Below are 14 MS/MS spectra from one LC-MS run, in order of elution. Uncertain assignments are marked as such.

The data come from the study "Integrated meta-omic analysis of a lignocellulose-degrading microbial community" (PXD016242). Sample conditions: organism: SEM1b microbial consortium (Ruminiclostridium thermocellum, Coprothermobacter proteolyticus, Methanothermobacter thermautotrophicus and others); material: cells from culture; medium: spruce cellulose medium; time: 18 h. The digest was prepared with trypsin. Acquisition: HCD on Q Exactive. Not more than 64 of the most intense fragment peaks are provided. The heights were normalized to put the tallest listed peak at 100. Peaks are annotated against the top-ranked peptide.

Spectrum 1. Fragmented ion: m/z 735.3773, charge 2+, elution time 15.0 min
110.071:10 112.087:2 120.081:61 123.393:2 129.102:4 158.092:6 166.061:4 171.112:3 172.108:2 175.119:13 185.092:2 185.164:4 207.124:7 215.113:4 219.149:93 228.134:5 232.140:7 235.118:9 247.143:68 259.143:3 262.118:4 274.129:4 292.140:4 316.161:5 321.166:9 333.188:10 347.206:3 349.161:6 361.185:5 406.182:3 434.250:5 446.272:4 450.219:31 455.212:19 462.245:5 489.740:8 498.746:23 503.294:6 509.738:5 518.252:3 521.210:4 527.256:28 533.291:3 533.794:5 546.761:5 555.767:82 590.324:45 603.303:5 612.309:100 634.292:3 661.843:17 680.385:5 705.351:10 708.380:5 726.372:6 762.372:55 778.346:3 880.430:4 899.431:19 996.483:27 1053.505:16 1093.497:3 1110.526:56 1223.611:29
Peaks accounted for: no assignments
Peptide candidates: unknown

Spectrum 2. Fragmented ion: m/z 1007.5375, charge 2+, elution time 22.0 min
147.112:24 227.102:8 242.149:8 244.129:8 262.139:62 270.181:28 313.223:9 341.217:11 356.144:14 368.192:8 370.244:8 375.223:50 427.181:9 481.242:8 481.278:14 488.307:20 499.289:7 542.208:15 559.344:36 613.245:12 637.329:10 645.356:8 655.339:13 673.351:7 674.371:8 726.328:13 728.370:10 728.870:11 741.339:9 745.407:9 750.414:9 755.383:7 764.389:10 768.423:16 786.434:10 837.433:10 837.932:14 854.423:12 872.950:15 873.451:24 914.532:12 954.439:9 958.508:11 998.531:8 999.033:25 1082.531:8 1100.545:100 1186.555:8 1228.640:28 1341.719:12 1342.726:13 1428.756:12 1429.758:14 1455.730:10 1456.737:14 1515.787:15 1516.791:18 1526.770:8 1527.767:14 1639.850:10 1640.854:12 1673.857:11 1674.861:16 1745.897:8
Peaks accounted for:
147.11 y(1)
262.14 y(2)
375.22 y(3)
488.31 y(4)
559.34 y(5)
674.37 y(6)
745.41 y(7)
1100.55 y(10)
1228.64 y(11)
1341.72 y(12)
1428.76 y(13)
1515.79 y(14)
1673.86 y(16)
837.43 y(16)++
872.95 y(17)++
270.18 b(3)
341.22 b(4)
499.29 b(6)
673.35 b(8)
786.43 b(9)
914.53 b(10)
1455.73 b(15)
728.37 b(15)++
1526.77 b(16)
1639.85 b(17)
244.13 y(2)-H2O
1082.53 y(10)-H2O
481.28 b(6)-H2O
655.34 b(8)-H2O
768.42 b(9)-H2O
313.22 a(4)
645.36 a(8)
998.53 parent-H2O++
227.10 int PE
242.15 int GIA
356.14 int PEE
427.18 int PEEA
542.21 int PEEAD
613.25 int PEEADA
728.87 b(15)++ isotope
837.93 y(16)++ isotope
873.45 y(17)++ isotope
1342.73 y(12) isotope
1429.76 y(13) isotope
1456.74 b(15) isotope
1516.79 y(14) isotope
1527.77 b(16) isotope
1640.85 b(17) isotope
1674.86 y(16) isotope
Peptide candidates:
1) VGIAGTSSLKPEEADALLN[Deamidated]K [99%]
Formula: C87H148N22O32
Intensity explained: 84%
Bond coverage: 14 of 19
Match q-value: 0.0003

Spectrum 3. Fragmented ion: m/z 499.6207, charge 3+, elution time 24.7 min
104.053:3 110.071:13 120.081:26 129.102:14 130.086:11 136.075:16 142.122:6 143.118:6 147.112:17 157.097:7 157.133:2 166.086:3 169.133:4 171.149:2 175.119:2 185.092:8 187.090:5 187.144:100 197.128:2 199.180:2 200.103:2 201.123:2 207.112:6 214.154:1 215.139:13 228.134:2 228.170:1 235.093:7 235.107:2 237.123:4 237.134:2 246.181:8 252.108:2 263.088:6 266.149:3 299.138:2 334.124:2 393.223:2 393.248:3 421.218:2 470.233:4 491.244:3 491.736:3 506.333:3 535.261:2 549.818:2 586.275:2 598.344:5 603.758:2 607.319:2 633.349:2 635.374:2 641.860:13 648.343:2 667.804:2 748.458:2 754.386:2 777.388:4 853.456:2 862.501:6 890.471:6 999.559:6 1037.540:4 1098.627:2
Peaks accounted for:
147.11 y(1)
246.18 y(2)
393.25 y(3)
197.13 y(3)++
506.33 y(4)
635.37 y(5)
748.46 y(6)
862.50 y(7)
999.56 y(8)
1098.63 y(9)
549.82 y(9)++
598.34 y(10)++
641.86 y(11)++
215.14 b(2)
129.10 y(1)-H2O
130.09 y(1)-NH3
228.17 y(2)-H2O
633.35 y(11)-NH3++
187.14 a(2)
157.10 int SP-CO
185.09 int SP
201.12 int IS
228.13 int NL
237.13 int VH
252.11 int HN
421.22 int SPVH
110.07 H immonium
120.08 F immonium
Peptide candidates:
1) TISPVHNLELFVK [99%]
Formula: C70H113N17O19
Intensity explained: 68%
Bond coverage: 11 of 12
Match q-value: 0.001

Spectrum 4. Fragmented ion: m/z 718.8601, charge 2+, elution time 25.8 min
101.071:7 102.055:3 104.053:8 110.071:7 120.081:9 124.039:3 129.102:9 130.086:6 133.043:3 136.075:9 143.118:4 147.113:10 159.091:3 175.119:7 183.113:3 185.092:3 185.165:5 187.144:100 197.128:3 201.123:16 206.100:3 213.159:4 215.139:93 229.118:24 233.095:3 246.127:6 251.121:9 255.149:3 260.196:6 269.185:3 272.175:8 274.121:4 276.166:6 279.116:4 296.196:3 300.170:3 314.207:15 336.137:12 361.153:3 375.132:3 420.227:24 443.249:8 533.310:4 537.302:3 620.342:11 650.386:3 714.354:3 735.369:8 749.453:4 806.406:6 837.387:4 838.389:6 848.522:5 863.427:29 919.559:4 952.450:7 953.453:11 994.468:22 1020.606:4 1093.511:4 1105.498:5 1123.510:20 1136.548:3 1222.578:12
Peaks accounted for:
147.11 y(1)
420.23 y(3)
533.31 y(4)
620.34 y(5)
735.37 y(6)
806.41 y(7)
863.43 y(8)
994.47 y(9)
1123.51 y(10)
1222.58 y(11)
215.14 b(2)
314.21 b(3)
443.25 b(4)
129.10 y(1)-H2O
130.09 y(1)-NH3
1105.50 y(10)-H2O
197.13 b(2)-H2O
296.20 b(3)-H2O
187.14 a(2)
183.11 int SI-H2O
185.17 int LV-CO
201.12 int SI
213.16 int LV
229.12 int VE
246.13 int C[Propionamide]V-CO
274.12 int C[Propionamide]V
375.13 int MGAD
102.06 E immonium
104.05 M immonium
Peptide candidates:
1) TLVEMGADSIC[Propionamide]VK [75%]
2) none of these [25%]

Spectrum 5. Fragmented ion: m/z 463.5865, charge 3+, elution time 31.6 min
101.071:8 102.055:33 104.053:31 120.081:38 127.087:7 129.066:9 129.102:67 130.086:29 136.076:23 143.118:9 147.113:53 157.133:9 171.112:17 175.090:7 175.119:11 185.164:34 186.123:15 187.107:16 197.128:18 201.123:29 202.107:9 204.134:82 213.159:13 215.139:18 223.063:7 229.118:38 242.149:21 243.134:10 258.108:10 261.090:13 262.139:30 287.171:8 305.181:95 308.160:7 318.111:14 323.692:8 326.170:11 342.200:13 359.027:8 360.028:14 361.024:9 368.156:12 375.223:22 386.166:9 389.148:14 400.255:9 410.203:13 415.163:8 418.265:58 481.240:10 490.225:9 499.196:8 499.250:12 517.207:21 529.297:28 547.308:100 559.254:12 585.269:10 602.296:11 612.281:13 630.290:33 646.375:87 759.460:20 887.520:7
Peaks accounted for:
147.11 y(1)
204.13 y(2)
305.18 y(3)
418.27 y(4)
547.31 y(5)
646.38 y(6)
323.69 y(6)++
759.46 y(7)
887.52 y(9)
171.11 b(2)
242.15 b(3)
559.25 b(6)
630.29 b(7)
129.10 y(1)-H2O
130.09 y(1)-NH3
186.12 y(2)-H2O
187.11 y(2)-NH3
287.17 y(3)-H2O
400.26 y(4)-H2O
201.12 y(4)-NH3++
529.30 y(5)-H2O
612.28 b(7)-H2O
143.12 a(2)
602.30 a(7)
101.07 int GA-CO
129.07 int GA
185.16 int LV-CO
197.13 int LT-H2O
213.16 int LV
215.14 int LT
229.12 int VE
243.13 int EL
258.11 int EGA
261.09 int ME
318.11 int MEG
342.20 int LVE
389.15 int GAME
102.06 E immonium
104.05 M immonium
Peptide candidates:
1) IGAMEGALVELTGK [99%]
Formula: C60H105N15O20S
Intensity explained: 77%
Bond coverage: 11 of 13
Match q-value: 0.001

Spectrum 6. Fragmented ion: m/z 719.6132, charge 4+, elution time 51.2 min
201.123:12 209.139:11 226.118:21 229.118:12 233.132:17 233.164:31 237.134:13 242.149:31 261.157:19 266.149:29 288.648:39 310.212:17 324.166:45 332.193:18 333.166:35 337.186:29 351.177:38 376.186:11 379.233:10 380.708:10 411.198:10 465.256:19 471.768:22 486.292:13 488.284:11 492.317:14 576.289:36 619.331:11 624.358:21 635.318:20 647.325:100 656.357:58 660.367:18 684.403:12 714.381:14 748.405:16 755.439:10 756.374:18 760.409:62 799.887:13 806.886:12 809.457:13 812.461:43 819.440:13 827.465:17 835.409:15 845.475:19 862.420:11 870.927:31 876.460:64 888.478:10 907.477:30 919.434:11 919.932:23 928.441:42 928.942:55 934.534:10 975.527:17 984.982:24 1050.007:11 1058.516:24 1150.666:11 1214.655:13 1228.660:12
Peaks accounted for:
261.16 y(2)
332.19 y(3)
660.37 y(6)
888.48 y(8)
756.37 y(13)++
799.89 y(14)++
835.41 y(15)++
870.93 y(16)++
928.44 y(17)++
984.98 y(18)++
1058.52 y(19)++
237.13 b(2)
351.18 b(3)
576.29 b(5)
288.65 b(5)++
647.33 b(6)
324.17 b(6)++
760.41 b(7)
380.71 b(7)++
907.48 b(8)
755.44 y(7)-H2O
862.42 y(16)-NH3++
919.43 y(17)-H2O++
919.93 y(17)-NH3++
1050.01 y(19)-NH3++
333.17 b(3)-H2O
209.14 a(2)
619.33 a(6)
201.12 int IS
226.12 int PQ
229.12 int ID
242.15 int QI
376.19 int FID
411.20 int NPQA
928.94 y(17)++ isotope
Peptide candidates:
1) HVNPQAIFIDAASPLFVEDISQIANK with a calcium ion in place of two protons (+37.947 Da); the site is not settled [90%]

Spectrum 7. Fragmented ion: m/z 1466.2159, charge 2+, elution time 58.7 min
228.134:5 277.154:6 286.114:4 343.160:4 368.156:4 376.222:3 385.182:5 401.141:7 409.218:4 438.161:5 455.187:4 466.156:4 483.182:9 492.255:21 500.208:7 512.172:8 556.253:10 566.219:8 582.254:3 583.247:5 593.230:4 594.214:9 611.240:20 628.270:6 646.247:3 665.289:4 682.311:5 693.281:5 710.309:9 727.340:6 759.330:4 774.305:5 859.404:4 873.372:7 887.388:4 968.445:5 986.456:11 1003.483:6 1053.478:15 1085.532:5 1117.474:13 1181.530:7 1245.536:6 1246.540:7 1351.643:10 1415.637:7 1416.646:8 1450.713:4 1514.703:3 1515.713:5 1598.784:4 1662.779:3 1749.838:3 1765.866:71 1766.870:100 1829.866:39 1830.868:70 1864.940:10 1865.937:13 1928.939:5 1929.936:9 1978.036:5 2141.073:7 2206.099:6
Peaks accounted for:
409.22 y(3)
556.25 y(4)
1117.47 y(8)
1245.54 y(10)
1415.64 y(12)
1514.70 y(13)
1829.87 y(16)
1928.94 y(17)
492.26 y(4)-CH4SO
1053.48 y(8)-CH4SO
1181.53 y(10)-CH4SO
1351.64 y(12)-CH4SO
1450.71 y(13)-CH4SO
1765.87 y(16)-CH4SO
1864.94 y(17)-CH4SO
2141.07 y(19)-CH4SO
1246.54 y(10) isotope
1416.65 y(12) isotope
1515.71 y(13) isotope
1766.87 y(16)-CH4SO isotope
1830.87 y(16) isotope
1865.94 y(17)-CH4SO isotope
1929.94 y(17) isotope
Peptide candidates:
1) VKDNNGVYLVPAFVGLGAPYWDM[Oxidation]YAR [80%]
2) none of these [20%]

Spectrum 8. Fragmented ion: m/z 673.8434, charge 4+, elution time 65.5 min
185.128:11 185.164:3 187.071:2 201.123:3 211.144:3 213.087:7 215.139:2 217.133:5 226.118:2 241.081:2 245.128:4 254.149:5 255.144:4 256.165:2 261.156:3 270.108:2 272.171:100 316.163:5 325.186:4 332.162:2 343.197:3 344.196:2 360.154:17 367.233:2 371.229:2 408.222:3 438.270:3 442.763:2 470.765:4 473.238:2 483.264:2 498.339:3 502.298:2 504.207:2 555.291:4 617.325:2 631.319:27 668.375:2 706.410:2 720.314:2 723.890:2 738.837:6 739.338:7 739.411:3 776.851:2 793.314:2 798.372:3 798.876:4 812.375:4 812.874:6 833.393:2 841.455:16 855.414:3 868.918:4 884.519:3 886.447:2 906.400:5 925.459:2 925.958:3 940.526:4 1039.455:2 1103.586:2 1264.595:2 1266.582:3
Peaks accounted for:
272.17 y(2)
631.32 y(5)
316.16 y(5)++
841.46 y(7)
185.13 b(2)
256.17 b(3)
343.20 b(4)
886.45 b(9)
1039.46 b(10)
1266.58 b(12)
255.14 y(2)-NH3
325.19 b(4)-H2O
438.27 b(5)-H2O
201.12 int SL
211.14 int LP
213.09 int PD
217.13 int PF-CO
245.13 int PF
360.15 int PDF
371.23 int ASLV
473.24 int PDFI
Peptide candidates:
1) AIASLVSDEELNPDFILPLPFDPR plus an aluminium ion in place of three protons (+23.958 Da), site not determined [40%]
2) none of these [60%]

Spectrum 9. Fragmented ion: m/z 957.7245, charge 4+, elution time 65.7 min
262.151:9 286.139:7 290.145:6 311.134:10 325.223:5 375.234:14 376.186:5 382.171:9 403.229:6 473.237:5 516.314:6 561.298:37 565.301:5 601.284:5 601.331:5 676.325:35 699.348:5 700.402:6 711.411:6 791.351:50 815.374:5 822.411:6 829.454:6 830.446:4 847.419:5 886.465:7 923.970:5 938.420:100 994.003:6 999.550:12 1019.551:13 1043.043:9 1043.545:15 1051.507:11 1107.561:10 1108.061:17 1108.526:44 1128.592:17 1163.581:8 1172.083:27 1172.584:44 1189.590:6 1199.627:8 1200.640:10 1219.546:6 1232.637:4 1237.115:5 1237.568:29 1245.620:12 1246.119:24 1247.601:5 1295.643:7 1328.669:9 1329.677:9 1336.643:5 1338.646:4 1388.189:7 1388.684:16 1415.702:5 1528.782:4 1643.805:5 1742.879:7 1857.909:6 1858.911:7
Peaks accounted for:
262.15 y(2)
375.23 y(3)
561.30 y(5)
676.33 y(6)
791.35 y(7)
938.42 y(8)
1051.51 y(9)
1108.53 y(10)
1237.57 y(11)
1336.64 y(12)
325.22 b(3)
601.33 b(5)
700.40 b(6)
886.47 b(8)
999.55 b(9)
1128.59 b(10)
1199.63 b(11)
1328.67 b(12)
1415.70 b(13)
1528.78 b(14)
1643.81 b(15)
822.41 b(15)++
1742.88 b(16)
1857.91 b(17)
1043.04 b(19)++
1107.56 b(20)++
1172.08 b(21)++
1245.62 b(22)++
1388.19 b(25)++
1219.55 y(11)-H2O
699.35 b(13)-H2O++
286.14 int VEG
376.19 int VFE
473.24 int PVFE
1043.55 b(19)++ isotope
1108.06 b(20)++ isotope
1172.58 b(21)++ isotope
1200.64 b(11) isotope
1246.12 b(22)++ isotope
1329.68 b(12) isotope
1388.68 b(25)++ isotope
1858.91 b(17) isotope
Peptide candidates:
1) KPVFEVEGLEAESLDVDKVEEFVEGIFDDGELSR isolated at M+2 [99%]
Formula: C170H261N39O61
Intensity explained: 83%
Bond coverage: 26 of 33
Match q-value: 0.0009

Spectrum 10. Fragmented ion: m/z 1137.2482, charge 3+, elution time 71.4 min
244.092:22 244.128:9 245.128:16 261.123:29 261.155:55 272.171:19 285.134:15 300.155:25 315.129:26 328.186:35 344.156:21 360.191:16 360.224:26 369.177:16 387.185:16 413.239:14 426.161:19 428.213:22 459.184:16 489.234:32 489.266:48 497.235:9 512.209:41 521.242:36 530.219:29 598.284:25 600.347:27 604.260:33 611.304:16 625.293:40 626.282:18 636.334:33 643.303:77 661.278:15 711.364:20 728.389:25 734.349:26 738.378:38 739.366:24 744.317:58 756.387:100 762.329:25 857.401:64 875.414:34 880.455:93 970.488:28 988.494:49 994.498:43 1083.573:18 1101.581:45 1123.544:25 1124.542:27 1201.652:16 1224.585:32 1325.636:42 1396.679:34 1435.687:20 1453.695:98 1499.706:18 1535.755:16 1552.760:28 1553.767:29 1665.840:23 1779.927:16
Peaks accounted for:
261.16 y(2)
360.22 y(3)
489.27 y(4)
636.33 y(5)
880.46 y(7)
994.50 y(8)
1123.54 y(9)
1224.59 y(10)
1325.64 y(11)
1396.68 y(12)
1453.70 y(13)
1552.76 y(14)
1665.84 y(15)
344.16 b(3)
459.18 b(4)
530.22 b(5)
643.30 b(6)
756.39 b(7)
244.13 y(2)-NH3
1435.69 y(13)-H2O
512.21 b(5)-H2O
625.29 b(6)-H2O
626.28 b(6)-NH3
738.38 b(7)-H2O
739.37 b(7)-NH3
1499.71 b(14)-H2O
728.39 a(7)
244.09 int QD
245.13 int PF
261.12 int PY
300.16 int DAL
315.13 int QDA
360.19 int PYV
387.19 int DGTI
413.24 int DALL
428.21 int QDAL
489.23 int PYVE
521.24 int PFFE
604.26 int PYVED
661.28 int PYVEDG
734.35 int PFFEVN
1124.54 y(9) isotope
1553.77 y(14) isotope
Peptide candidates:
1) SQQDALLPYVEDGTIILVGATTENPFFEVNK isolated at M+1 [99%]
Formula: C154H238N36O51
Intensity explained: 72%
Bond coverage: 18 of 30
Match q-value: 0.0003

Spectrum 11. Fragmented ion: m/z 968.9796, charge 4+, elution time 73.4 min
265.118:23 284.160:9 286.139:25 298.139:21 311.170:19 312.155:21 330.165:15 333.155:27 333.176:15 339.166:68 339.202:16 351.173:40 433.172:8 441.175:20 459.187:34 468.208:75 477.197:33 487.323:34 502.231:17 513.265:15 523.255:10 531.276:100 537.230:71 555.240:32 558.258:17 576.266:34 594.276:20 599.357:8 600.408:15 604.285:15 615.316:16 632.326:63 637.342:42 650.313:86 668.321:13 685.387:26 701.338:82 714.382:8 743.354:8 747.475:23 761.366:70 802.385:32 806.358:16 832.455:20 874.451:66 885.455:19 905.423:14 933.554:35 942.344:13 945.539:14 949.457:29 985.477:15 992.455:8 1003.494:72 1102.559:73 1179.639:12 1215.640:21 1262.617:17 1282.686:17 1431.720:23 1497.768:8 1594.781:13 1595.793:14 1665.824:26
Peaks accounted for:
333.18 y(3)
531.28 y(5)
632.33 y(6)
761.37 y(7)
874.45 y(8)
1003.49 y(9)
1102.56 y(10)
1215.64 y(11)
1431.72 y(13)
1594.78 y(14)
1665.82 y(15)
594.28 b(5)
513.27 y(5)-H2O
743.35 y(7)-H2O
985.48 y(9)-H2O
477.20 b(4)-H2O
576.27 b(5)-H2O
806.36 b(7)-H2O
905.42 b(8)-H2O
992.46 b(9)-H2O
265.12 a(2)
286.14 int VEG
312.16 int VTE-H2O
330.17 int VTE
1595.79 y(14) isotope
Peptide candidates:
1) EYTTVTEVSGPLM[Oxidation]IVEGVEGVAYSEIVEIETPTGEK isolated at M+1 [85%]
2) none of these [15%]
Formula: C170H271N37O63S
Intensity explained: 43%
Bond coverage: 12 of 35
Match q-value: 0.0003

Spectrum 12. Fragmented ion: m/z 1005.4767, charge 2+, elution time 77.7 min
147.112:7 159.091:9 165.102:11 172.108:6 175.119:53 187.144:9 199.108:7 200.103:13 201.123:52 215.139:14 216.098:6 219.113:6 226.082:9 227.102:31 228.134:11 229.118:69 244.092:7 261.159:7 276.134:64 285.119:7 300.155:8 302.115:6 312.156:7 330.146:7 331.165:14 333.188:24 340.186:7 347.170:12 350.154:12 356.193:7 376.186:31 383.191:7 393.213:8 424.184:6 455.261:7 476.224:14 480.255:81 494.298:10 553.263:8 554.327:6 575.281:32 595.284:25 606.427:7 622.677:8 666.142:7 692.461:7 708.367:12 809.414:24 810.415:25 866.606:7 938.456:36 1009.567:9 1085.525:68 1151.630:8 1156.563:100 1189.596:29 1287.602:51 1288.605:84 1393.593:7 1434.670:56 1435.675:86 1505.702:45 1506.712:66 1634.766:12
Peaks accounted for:
175.12 y(1)
333.19 y(3)
480.26 y(4)
595.28 y(5)
708.37 y(6)
809.41 y(7)
938.46 y(8)
1085.53 y(9)
1156.56 y(10)
1287.60 y(11)
1434.67 y(12)
1505.70 y(13)
229.12 b(2)
376.19 b(3)
575.28 b(5)
201.12 a(2)
172.11 int QA-CO
187.14 int TL-CO
200.10 int QA
215.14 int TL
219.11 int AF
261.16 int LF
276.13 int FQ
347.17 int FQA
350.15 int AFM
810.42 y(7) isotope
1288.61 y(11) isotope
1435.68 y(12) isotope
1506.71 y(13) isotope
Peptide candidates:
1) DLFQAFMAFETLDFSAR isolated at M+1 [99%]
Formula: C93H133N21O27S
Intensity explained: 78%
Bond coverage: 14 of 16
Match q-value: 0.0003

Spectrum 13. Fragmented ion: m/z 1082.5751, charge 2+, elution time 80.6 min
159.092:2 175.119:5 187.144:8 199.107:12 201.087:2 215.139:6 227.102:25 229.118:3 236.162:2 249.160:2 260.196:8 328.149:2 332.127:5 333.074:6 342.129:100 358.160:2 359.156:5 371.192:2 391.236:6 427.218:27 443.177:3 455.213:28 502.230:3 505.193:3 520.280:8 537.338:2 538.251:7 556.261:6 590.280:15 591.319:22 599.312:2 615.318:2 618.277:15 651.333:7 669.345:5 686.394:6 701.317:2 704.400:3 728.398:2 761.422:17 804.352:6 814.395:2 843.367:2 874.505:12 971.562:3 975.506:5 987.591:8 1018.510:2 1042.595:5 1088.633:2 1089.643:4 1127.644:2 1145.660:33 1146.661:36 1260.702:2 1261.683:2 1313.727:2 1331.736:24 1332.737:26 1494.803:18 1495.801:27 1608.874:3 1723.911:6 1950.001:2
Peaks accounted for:
260.20 y(2)
391.24 y(3)
520.28 y(4)
591.32 y(5)
704.40 y(6)
761.42 y(7)
874.51 y(8)
987.59 y(9)
1088.63 y(10)
1145.66 y(11)
1331.74 y(12)
1494.80 y(13)
215.14 b(2)
556.26 b(5)
669.35 b(6)
686.39 y(6)-H2O
1127.64 y(11)-H2O
1313.73 y(12)-H2O
538.25 b(5)-H2O
651.33 b(6)-H2O
814.40 b(7)-H2O
187.14 a(2)
328.15 int TPE
332.13 int AEM
342.13 int PED
358.16 int EDI
371.19 int GIAE
443.18 int TPED
455.21 int PEDI
618.28 int PEDIY
804.35 int PEDIYW
159.09 W immonium
1089.64 y(10) isotope
1146.66 y(11) isotope
1332.74 y(12) isotope
1495.80 y(13) isotope
Peptide candidates:
1) LTPEDIYWGTLLGIAEMIK isolated at M+1 [99%]
Formula: C101H159N21O29S
Intensity explained: 76%
Bond coverage: 14 of 18
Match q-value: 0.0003

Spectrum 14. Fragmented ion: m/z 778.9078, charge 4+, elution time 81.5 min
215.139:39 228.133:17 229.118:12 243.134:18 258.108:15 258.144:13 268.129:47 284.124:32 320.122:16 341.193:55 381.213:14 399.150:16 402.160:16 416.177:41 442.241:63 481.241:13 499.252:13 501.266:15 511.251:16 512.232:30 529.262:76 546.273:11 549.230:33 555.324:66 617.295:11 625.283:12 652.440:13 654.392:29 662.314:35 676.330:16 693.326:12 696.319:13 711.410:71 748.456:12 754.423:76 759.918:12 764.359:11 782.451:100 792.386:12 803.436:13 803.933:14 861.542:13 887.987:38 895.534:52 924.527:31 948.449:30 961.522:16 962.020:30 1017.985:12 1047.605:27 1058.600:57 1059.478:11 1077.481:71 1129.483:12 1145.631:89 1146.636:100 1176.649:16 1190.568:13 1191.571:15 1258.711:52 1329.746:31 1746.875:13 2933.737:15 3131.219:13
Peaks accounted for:
341.19 y(3)
442.24 y(4)
555.32 y(5)
654.39 y(6)
711.41 y(7)
782.45 y(8)
895.53 y(9)
1058.60 y(10)
1145.63 y(11)
1258.71 y(12)
1329.75 y(13)
887.99 y(18)++
961.52 y(19)++
416.18 b(4)
529.26 b(5)
676.33 b(6)
948.45 b(9)
1077.48 b(10)
1190.57 b(11)
284.12 b(3)-H2O
399.15 b(4)-NH3
511.25 b(5)-H2O
512.23 b(5)-NH3
1059.48 b(10)-H2O
501.27 a(5)
215.14 int LT
228.13 int NI
243.13 int EL
258.11 int QE
258.14 int GLS
402.16 int SGQE
962.02 y(19)++ isotope
1146.64 y(11) isotope
1191.57 b(11) isotope
Peptide candidates:
1) N[Deamidated]SVNIFSGQELFGLSSTALSYIAGVLTHGK isolated at M+1 [85%]
2) NSVN[Deamidated]IFSGQELFGLSSTALSYIAGVLTHGK isolated at M+1 [5%]
Formula: C140H219N35O45
Intensity explained: 71%
Bond coverage: 18 of 29